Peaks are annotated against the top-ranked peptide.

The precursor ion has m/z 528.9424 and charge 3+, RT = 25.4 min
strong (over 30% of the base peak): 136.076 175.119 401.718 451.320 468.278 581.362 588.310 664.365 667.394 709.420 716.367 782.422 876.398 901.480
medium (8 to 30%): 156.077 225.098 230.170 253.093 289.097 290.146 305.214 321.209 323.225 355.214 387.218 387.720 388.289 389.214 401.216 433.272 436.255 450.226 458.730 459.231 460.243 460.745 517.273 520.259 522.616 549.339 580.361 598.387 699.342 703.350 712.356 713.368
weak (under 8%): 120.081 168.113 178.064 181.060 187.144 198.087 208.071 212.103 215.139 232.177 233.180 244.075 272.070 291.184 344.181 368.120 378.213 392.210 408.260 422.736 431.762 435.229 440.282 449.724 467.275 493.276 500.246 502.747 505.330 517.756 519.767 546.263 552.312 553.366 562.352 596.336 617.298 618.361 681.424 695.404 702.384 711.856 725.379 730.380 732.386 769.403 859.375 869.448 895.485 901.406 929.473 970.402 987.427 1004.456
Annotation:
468.278,b1
581.362,b2
588.310,y5
709.420,b3
175.119,y1
876.398,y7
136.076,Y immonium
716.367,y6
517.273,y4
305.214,cleaved tag
389.214,y3
699.342,y6-NH3
290.146,y2
440.282,a1
500.246,y4-NH3
553.366,a2
869.448,b4
859.375,y7-NH3
681.424,a3
987.427,y8-NH3
1004.456,y8
Proposed peptide: [+304.2071]-YIQC[+57.0215]QAQVDR [confident, 99%]
Modified residues: a TMTpro tag on the N-terminus and carbamidomethylation on C4
Theoretical neutral mass: 1583.8051 Da
Mass error: +0.2 ppm
Matched intensity: 41%
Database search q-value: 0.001
Species: Mus musculus
Termini: one end was not made by the enzyme

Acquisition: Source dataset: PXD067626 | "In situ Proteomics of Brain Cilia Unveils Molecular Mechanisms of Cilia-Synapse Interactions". Derived from Mus musculus. Proteins were subjected to digestion with trypsin. Dissociation method: HCD.